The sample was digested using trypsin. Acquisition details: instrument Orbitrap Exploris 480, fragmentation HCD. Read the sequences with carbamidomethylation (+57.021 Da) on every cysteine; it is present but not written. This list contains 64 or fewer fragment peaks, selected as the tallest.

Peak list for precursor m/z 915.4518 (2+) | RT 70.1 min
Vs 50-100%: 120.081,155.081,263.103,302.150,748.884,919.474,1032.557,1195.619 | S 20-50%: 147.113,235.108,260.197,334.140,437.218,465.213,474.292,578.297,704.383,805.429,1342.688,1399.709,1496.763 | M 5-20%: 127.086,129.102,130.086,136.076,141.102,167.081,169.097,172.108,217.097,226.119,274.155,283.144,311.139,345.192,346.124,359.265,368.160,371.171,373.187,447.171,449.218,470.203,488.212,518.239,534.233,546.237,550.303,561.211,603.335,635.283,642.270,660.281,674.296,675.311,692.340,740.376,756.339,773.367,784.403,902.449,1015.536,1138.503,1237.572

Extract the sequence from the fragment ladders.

Since the precursor at m/z 915.4518 has charge 2+, its neutral mass is 1828.889 Da.

y ions: C-terminus first, starting mass water plus a proton (19.018):
y1 147.113: +128.095 = K
y2 260.197: +113.084 = L/I
y3 359.265: +99.068 = V
y4 474.292: +115.027 = D
y5 603.335: +129.043 = E
y6 704.383: +101.048 = T
y7 805.429: +101.046 = T
y8 919.474: +114.045 = N
y9 1032.557: +113.083 = L/I
y10 1195.619: +163.062 = Y
y11 1342.688: +147.069 = F
y12 1399.709: +57.021 = G
y13 1496.763: +97.054 = P
Gap between the last y ion and the whole peptide (MH+): 333.13 = perhaps F + W, or M(+15.99) + W (order unknown)

b ions in order from the N-terminus, measured from a proton (1.007):
b2 263.103: +262.096 = perhaps D + F, or M + M (order unknown)
b3 334.140: +71.037 = A
b5 488.212: +154.072 = perhaps G + P (order unknown)
b6 635.283: +147.071 = F

Combined: (262.096 Da)APGFYLNTTEDVLK. These steps give only the mass of each gap. L stands for leucine or isoleucine, which have the same mass.

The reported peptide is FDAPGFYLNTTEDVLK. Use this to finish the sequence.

FD accounts for the 262.096 gap (calc. 262.095).
The whole peptide comes to 1828.888 Da, against 1828.889 measured.

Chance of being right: 0.99
Labelled peaks:
m/z 120.081: imm F
m/z 127.086: int PG-CO
m/z 129.102: y1-H2O
m/z 130.086: y1-NH3
m/z 136.076: imm Y
m/z 141.102: int AP-CO
m/z 147.113: y1
m/z 155.081: int PG
m/z 169.097: int AP
m/z 226.119: int APG
m/z 235.108: a2
m/z 260.197: y2
m/z 263.103: b2
m/z 283.144: int FY-CO
m/z 302.150: int PGF
m/z 311.139: int FY
m/z 334.140: b3
m/z 346.124: int TED
m/z 359.265: y3
m/z 368.160: int GFY
m/z 373.187: int APGF
m/z 447.171: int TTED
m/z 465.213: int PGFY
m/z 470.203: b5-H2O
m/z 474.292: y4
m/z 488.212: b5
m/z 578.297: int PGFYL
m/z 603.335: y5
m/z 635.283: b6
m/z 692.340: int PGFYLN
m/z 704.383: y6
m/z 740.376: y13-NH3++
m/z 748.884: y13++
m/z 784.403: y14++
m/z 805.429: y7
m/z 902.449: y8-NH3
m/z 919.474: y8
m/z 1015.536: y9-NH3
m/z 1032.557: y9
m/z 1195.619: y10
m/z 1342.688: y11
m/z 1399.709: y12
m/z 1496.763: y13